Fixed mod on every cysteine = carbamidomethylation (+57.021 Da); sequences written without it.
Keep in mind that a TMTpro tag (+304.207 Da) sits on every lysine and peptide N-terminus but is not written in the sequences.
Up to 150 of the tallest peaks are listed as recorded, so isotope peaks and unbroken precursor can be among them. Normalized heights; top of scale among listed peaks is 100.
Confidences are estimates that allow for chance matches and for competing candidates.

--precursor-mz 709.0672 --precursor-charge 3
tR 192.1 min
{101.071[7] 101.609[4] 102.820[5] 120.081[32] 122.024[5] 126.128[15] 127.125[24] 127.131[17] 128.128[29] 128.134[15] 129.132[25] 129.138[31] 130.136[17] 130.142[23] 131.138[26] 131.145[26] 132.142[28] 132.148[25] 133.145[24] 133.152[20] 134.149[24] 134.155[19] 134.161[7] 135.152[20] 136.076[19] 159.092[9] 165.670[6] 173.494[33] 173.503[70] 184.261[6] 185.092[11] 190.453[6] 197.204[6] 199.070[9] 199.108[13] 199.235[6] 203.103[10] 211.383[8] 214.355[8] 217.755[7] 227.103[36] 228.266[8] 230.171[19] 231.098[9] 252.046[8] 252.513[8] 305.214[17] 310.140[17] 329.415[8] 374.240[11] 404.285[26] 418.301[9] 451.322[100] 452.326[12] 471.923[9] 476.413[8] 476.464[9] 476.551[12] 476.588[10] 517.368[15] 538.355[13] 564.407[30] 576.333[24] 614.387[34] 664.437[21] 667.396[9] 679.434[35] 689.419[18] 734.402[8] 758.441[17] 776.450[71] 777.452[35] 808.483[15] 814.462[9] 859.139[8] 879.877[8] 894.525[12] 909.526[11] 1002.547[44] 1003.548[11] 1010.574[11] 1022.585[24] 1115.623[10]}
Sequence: VGDLSPEITTEDIK (confidence 0.99)
Formula: C81[13C]14H159N17[15N]4O32; Precursor error: -0.6 ppm; Backbone bonds with an ion: 11 of 13
Annotated peaks:
  451.322 y1
  776.450 b5
  1002.547 b7
  679.434 y3
  777.452 b5+i
  129.138 reporter ion
  564.407 y2
  128.128 reporter ion
  132.142 reporter ion
  131.138 reporter ion
  131.145 reporter ion
  404.285 b1
  129.132 reporter ion
  132.148 reporter ion
  134.149 reporter ion
  127.125 reporter ion
  576.333 b3
  133.145 reporter ion
  130.142 reporter ion
  133.152 reporter ion
  135.152 reporter ion
  134.155 reporter ion
  689.419 b4
  305.214 cleaved tag
  758.441 b5-H2O
  127.131 reporter ion
  130.136 reporter ion
  808.483 y4
  126.128 reporter ion
  128.134 reporter ion
  452.326 y1+i
  909.526 y5
  1010.574 y6
  1003.548 b7+i
  1115.623 b8
  134.161 reporter ion

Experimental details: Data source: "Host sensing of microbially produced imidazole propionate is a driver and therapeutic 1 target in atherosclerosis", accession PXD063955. Organism of origin: Mus musculus. The proteins had been digested by trypsin. Instrument: Orbitrap Fusion (fragmentation by HCD).